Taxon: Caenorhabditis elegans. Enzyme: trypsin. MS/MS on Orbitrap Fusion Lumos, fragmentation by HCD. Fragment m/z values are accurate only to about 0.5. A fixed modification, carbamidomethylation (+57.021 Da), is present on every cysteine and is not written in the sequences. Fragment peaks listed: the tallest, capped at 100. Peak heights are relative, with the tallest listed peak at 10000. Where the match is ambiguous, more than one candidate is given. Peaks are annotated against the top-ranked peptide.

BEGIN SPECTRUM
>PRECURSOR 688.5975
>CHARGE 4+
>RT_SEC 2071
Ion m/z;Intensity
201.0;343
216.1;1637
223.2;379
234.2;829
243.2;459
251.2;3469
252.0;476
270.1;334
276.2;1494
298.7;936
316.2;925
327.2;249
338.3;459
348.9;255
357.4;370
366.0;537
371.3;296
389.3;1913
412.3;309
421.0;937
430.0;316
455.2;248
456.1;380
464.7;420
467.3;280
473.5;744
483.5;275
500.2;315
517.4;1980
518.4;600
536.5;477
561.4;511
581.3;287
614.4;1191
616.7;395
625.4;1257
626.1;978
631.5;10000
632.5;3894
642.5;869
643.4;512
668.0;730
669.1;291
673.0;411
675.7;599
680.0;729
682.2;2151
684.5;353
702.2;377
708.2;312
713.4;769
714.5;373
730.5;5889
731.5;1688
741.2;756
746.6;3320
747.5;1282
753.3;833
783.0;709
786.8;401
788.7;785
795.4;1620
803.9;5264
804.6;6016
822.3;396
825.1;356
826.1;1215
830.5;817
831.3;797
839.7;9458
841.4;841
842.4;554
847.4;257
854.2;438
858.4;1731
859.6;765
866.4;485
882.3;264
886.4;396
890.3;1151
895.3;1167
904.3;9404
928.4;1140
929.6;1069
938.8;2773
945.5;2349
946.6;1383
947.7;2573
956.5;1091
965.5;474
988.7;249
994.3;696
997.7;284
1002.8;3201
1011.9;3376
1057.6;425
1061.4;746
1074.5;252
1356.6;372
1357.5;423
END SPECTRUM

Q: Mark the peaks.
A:
ion	m/z
a2	223.2
b4(2+) or b2-NH3	234.2
b2	251.2
y2	276.2
y5(2+)	316.2
b3	338.3
y3-H2O	371.3
y3	389.3
b4	467.3
y4	517.4
y4 M+1	518.4
b10(2+)	561.4
b5	581.3
y5-NH3	614.4
b11(2+)	625.4
y5	631.5
y5 M+1	632.5
b12(2+)	682.2
y6-NH3	713.4
y6-NH3 M+1	714.5
y6	730.5
y6 M+1	731.5
b13(2+)	746.6
b7	753.3
b14(2+)	803.9
b22(3+)	826.1
b15-H2O(2+)	830.5
b15(2+)	839.7
y7	858.4
y7 M+1	859.6
b8	866.4
b16(2+)	904.3
y8	945.5
y8 M+1	946.6
b17(2+)	947.7
b9	965.5
b18-H2O(2+)	1002.8
b18(2+)	1011.9

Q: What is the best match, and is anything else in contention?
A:
  LHSENGDLVRQLEDAESQVNQLTR [99%]

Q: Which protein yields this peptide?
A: Myosin-4 (unc-54, P02566), residues 1289 to 1312.

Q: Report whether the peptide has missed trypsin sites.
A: Number missed: 1, directly after R10.

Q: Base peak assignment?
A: m/z 631.5: y5, the last 5 residues (NQLTR), charge 1+.

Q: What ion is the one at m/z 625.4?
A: m/z 625.4 is b11(2+): the first 11 residues (LHSENGDLVRQ), charge 2+.